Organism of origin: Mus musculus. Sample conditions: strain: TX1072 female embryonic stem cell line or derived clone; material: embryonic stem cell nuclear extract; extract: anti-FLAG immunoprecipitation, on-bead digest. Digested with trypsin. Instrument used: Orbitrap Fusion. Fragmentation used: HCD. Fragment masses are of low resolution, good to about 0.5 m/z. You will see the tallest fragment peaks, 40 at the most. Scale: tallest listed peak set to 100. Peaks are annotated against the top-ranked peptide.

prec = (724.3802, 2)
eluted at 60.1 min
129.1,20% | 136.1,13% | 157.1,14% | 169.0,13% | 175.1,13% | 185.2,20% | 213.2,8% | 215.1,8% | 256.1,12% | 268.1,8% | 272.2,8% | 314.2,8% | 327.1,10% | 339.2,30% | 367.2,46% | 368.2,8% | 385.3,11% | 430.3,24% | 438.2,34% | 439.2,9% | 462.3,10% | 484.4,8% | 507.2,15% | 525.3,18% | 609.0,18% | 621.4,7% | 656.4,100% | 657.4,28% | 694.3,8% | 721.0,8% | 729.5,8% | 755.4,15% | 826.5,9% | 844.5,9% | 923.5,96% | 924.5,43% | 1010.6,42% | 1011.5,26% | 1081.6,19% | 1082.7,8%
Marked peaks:
- 157.1: y1-H2O
- 175.1: y1
- 339.2: a4
- 367.2: b4
- 368.2: b4+i
- 430.3: y4
- 438.2: b5
- 439.2: b5+i
- 462.3: y9²⁺
- 507.2: b6-H2O
- 525.3: b6
- 656.4: y6
- 657.4: y6+i
- 755.4: y7
- 826.5: y8
- 923.5: y9
- 924.5: y9+i
- 1010.6: y10
- 1011.5: y10+i
- 1081.6: y11
- 1082.7: y11+i
Putative peptide: (pyro)-QAALASPAVPEPSAR
Probability correct: 99%
Formula: C63H102N18O21; Monoisotopic mass: 1446.7467 Da; Matched intensity: 75%; Bond coverage: 8 of 14; Protein: MISP family member 3 (Misp3, A0A087WQ89); Species: Mus musculus; Measured neutral mass: 1446.746 Da; Residues whose order the peaks leave open: Q1-L4, P10-E11, P12-A14